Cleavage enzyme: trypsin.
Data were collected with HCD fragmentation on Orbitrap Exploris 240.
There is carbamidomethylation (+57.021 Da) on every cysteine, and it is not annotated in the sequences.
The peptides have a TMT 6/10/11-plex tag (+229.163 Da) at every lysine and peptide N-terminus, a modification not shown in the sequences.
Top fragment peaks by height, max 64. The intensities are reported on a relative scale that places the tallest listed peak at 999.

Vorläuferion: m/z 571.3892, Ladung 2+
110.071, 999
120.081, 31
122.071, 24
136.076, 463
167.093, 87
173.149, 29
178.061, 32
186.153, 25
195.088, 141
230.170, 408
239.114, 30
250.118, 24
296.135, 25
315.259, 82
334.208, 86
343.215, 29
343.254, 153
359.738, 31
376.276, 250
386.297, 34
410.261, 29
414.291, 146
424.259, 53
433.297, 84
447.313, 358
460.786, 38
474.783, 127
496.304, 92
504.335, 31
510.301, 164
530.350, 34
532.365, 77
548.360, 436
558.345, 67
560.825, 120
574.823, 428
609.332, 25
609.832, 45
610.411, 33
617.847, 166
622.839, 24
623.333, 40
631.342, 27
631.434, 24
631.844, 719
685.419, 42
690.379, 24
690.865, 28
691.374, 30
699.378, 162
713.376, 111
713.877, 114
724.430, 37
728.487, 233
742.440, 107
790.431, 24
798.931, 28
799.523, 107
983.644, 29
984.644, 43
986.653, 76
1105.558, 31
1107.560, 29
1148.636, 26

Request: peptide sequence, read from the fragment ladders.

A neutral mass of 1140.764 Da follows from the precursor at m/z 571.3892 with charge 2+.

In the y series, reading runs from the C-terminus and begins at water plus a proton (19.018):
y1 376.276: +357.258 = K(+229.16)
y2 433.297: +57.021 = G
y3 532.365: +99.068 = V
y4 631.434: +99.069 = V
y5 728.487: +97.053 = P
y6 799.523: +71.036 = A
Mass difference, last y ion to MH+: 342.25 = L/I with the terminal +229.16

b ladder (N-terminus first), start = proton (1.007):
b1 343.254: +342.247 = L/I with the terminal +229.16
b2 414.291: +71.037 = A
b4 610.411: +196.120 = a gap (could be P + V, in either order)
MH+ less water exceeds the last b ion by 513.35, corresponding to a gap (could be K(+229.16) + R, in either order)

Matched peptide: LAPVVGK. Calculated mass: 1140.764 Da. Caveat: nothing in these steps tells L from I.

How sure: 99%
Assignments:
- whole tag, 230.17
- a1+, 315.26
- b1+, 343.25
- y1+, 376.28
- a2+, 386.30
- b2+, 414.29
- y2+, 433.30
- y3+, 532.37
- b4+, 610.41
- y4+, 631.43
- y5+, 728.49
- y6+, 799.52
Likely co-fragmented peptide: MKETAENYLGHTAK (4+, m/z 570.82): y2+ 447.31, y3+ 548.36, y4+ 685.42, y5+ 742.44, b6+ 1148.64